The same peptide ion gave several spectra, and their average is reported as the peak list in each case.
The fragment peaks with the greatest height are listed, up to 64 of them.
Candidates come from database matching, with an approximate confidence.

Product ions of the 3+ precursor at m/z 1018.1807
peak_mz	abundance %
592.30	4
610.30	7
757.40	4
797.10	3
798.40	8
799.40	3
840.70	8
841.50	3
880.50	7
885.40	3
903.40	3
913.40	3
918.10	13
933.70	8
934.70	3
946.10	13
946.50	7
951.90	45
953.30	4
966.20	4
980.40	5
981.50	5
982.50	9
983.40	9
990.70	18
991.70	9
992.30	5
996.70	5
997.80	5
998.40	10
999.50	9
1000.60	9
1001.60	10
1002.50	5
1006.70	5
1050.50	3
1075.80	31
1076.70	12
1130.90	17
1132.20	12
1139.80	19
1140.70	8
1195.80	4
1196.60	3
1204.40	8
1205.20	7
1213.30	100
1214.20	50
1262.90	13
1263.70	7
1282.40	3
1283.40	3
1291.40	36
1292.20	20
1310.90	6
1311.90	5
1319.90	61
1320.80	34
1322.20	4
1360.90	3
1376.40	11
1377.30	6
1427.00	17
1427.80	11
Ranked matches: {"TVTLGGVFQLGNWSELNSVHDHNTIWK": 0.99}
PTMs: none
Chemical formula: C138H206N38O41
Share of listed intensity explained: 47%
Cleavages seen: 16 of 26
From protein: D-amino-acid oxidase (Dao, O35078)
Annotation: 798.40 (y6) | 913.40 (y7) | 1050.50 (y8) | 797.10 (y13^2) | 840.70 (y14^2) | 933.70 (y15^2) | 990.70 (y16^2) | 1075.80 (y18^2) | 1139.80 (y19^2) | 1213.30 (y20^2) | 1262.90 (y21^2) | 1291.40 (y22^2) | 1319.90 (y23^2) | 1376.40 (y24^2) | 918.10 (y24^3) | 1427.00 (y25^2) | 903.40 (b9) | 1360.90 (b25^2) | 757.40 (b8-H2O) | 885.40 (b9-H2O) | 799.40 (y6 M+1)

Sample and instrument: Sampled organism(s): Rattus norvegicus. Fragmentation method: CID. Fragment m/z values are accurate only to about 0.5.